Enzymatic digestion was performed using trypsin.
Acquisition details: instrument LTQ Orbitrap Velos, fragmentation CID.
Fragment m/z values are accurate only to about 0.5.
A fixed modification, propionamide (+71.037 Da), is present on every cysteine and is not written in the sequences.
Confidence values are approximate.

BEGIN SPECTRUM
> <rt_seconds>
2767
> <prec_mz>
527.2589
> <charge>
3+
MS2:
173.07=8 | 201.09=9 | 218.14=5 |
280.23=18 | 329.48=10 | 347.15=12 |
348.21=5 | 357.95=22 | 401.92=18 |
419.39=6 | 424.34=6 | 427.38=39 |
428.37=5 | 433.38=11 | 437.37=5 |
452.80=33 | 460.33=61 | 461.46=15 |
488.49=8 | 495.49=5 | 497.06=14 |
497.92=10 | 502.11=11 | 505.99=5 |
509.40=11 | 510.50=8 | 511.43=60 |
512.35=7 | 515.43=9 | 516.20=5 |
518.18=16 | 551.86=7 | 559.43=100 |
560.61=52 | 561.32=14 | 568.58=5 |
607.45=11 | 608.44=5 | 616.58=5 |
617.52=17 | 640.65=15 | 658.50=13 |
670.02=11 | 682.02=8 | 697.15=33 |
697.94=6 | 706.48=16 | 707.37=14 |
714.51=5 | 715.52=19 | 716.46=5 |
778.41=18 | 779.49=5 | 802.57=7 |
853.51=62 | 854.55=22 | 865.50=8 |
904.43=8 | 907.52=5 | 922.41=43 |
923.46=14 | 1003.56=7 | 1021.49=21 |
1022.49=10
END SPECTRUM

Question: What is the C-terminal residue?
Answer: It is lysine (K).

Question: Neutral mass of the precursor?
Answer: 1578.755 Da, where the mass equals 3 times (m/z − 1.00728).

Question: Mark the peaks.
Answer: y2 218.14, y5++ 280.23, y3 347.15, y8++ 401.92, b8-H2O++ 424.34, b8++ 433.38, y9++ 437.37, b9-H2O++ 452.80, y4 460.33, y4 isotope 461.46, y10++ 502.11, b10++ 511.43, b11-H2O++ 551.86, y5 559.43, b12++ 617.52, y6 658.50, b13++ 682.02, y13++ 706.48, y7 715.52, y7 isotope 716.46, b7 778.41, b7 isotope 779.49, y8 802.57, b8 865.50, b9-H2O 904.43, b9 922.41, b9 isotope 923.46, b10-H2O 1003.56, b10 1021.49, b10 isotope 1022.49

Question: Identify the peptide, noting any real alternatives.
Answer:
- APYDMEASGVVIEAK (0.99)

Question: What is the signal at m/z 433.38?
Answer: Peak at m/z 433.38, assigned b8++: the first 8 residues (APYDMEAS), charge 2+.